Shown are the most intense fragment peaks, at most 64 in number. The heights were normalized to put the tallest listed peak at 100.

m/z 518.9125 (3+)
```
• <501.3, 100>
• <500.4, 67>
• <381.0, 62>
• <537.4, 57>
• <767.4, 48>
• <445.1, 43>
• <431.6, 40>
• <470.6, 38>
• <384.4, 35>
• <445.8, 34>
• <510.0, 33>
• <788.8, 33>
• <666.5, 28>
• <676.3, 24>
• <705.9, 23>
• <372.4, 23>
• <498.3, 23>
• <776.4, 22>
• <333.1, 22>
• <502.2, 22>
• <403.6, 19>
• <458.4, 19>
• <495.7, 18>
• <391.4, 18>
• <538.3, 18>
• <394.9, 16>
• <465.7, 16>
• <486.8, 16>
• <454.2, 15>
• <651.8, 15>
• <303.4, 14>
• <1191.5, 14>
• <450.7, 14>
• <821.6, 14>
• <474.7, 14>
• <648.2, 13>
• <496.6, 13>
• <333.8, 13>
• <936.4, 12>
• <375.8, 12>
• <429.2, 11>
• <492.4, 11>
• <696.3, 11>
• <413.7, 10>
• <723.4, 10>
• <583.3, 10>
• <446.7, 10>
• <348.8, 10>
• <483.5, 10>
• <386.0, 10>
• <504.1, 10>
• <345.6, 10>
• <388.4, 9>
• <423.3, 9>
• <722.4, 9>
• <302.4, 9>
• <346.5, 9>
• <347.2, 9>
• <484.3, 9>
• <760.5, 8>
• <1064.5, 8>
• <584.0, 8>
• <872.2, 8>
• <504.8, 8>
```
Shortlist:
1. GAHFFDITEFQDK: 0.90
Elemental formula: C72H99N17O22
Precursor error: +0.4 ppm
Share of listed intensity explained: 26%
Backbone bonds with an ion: 5 of 12
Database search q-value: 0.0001
Observed mass: 1553.716 Da
Residues the ladder does not order: G1-F5, D6-I7, Q11-K13
Fragment matches: 372.4 y(3)-H2O, 384.4 y(6)²⁺, 386.0 b(7)-H2O²⁺, 394.9 b(7)²⁺, 445.1 b(8)²⁺, 498.3 y(8)²⁺, 510.0 b(9)²⁺, 537.4 y(4), 538.3 y(4)+i, 583.3 b(10)²⁺, 666.5 y(5), 767.4 y(6)

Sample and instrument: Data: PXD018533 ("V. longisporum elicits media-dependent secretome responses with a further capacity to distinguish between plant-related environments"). Sample species: Verticillium longisporum. Sample details: strain: Vl43; material: culture supernatant (exoproteome); medium: simulated xylem medium; time: 4 days in test medium after 4 days pre-culture. For digestion, trypsin was used. The instrument was LTQ Orbitrap Velos, and the fragmentation method was CID. Fragments were measured at unit resolution, so match them within 0.5 m/z.